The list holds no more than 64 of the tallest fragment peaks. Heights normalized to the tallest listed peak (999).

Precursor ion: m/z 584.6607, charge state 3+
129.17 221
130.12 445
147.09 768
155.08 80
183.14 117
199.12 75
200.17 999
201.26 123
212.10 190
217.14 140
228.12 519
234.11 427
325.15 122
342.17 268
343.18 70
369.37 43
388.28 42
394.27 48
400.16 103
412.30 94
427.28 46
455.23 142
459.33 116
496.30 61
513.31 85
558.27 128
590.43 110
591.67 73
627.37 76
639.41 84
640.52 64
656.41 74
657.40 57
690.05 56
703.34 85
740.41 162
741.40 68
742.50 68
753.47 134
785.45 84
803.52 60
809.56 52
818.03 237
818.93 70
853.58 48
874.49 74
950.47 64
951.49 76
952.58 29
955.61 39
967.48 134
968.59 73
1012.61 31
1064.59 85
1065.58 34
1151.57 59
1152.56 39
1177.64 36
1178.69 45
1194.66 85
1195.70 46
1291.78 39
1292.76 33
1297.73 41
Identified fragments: y1-NH3 = 130.12 | y1 = 147.09 | a2 = 200.17 | y2-NH3 = 217.14 | b2 = 228.12 | y2 = 234.11 | b3-NH3 = 325.15 | b3 = 342.17 | a4 = 427.28 | b4 = 455.23 | y5 = 558.27 | b6 = 627.37 | y6-H2O = 639.41 | b13++ = 703.34 | b7 = 740.41 | b7 13C = 741.40 | y7 = 785.45 | b15++ = 803.52 | b9-NH3 = 950.47 | b9 = 967.48 | b9 13C = 968.59 | y9 = 1012.61 | b11-NH3 = 1177.64 | b11 = 1194.66 | b11 13C = 1195.70 | b12 = 1291.78 | b12 13C = 1292.76 | y12 = 1297.73
Interpretation: NINIGDLNIKVPNLSQ (confident, 99%)
Formula: C76H130N22O25 | Theoretical neutral mass: 1750.9577 Da | Error: +1.4 ppm | Intensity explained: 64% | From protein: AP-3 complex subunit sigma-2 (Ap3s2, Q8BSZ2) | Precursor neutral mass: 1750.960 Da | Order not shown by the fragments: N1-I2, G5-D6, N8-I9, K10-V11

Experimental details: Organism: Mus musculus. Sample details: strain: Swiss; material: brain synaptic membrane fraction; time: postnatal day 15. The proteins were cleaved with trypsin. Spectra from Orbitrap Fusion, fragmentation method HCD. Low-resolution MS/MS; allow 0.5 m/z on fragment masses.